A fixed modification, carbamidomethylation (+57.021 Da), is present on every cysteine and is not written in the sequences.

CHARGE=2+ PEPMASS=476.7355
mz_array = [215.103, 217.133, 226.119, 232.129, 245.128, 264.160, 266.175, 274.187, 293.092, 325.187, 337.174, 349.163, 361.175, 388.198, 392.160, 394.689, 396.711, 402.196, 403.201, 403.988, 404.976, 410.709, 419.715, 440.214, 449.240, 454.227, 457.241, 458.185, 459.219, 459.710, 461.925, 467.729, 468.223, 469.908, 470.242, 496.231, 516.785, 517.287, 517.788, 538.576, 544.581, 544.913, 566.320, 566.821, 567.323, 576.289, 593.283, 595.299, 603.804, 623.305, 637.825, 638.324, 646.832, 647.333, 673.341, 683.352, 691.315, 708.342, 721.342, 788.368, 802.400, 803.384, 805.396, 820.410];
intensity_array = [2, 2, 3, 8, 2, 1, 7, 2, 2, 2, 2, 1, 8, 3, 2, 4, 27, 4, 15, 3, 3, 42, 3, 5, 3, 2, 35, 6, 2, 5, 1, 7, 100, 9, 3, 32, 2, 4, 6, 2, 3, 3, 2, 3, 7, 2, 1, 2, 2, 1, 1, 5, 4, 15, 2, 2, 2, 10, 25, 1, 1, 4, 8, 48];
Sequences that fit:
#1 FPNHPQVN 99%
Calculated monoisotopic mass: 951.4563 Da
Precursor mass error: +0.2 ppm
Observed mass: 951.456 Da
Termini: one end was not made by the enzyme
Stretches of unproven order: N3-H4
Assignments:
- 215.103: y2-NH3
- 217.133: a2
- 226.119: PQ internal
- 232.129: y2
- 245.128: b2
- 325.187: PQV internal
- 349.163: PNH internal
- 361.175: b6++
- 394.689: y7-NH3++
- 402.196: b7-NH3++
- 403.201: y7++
- 410.709: b7++
- 440.214: y4-NH3
- 457.241: y4
- 467.729: prec-H2O++
- 468.223: prec-NH3++
- 496.231: b4
- 593.283: b5
- 673.341: PNHPQV internal
- 691.315: y6-NH3
- 708.342: y6
- 721.342: b6
- 788.368: y7-NH3
- 802.400: b7-H2O
- 803.384: b7-NH3
- 805.396: y7
- 820.410: b7

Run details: Sample species: Staphylococcus aureus. Enzyme used for proteolysis: trypsin. Setup: LTQ Orbitrap, CID.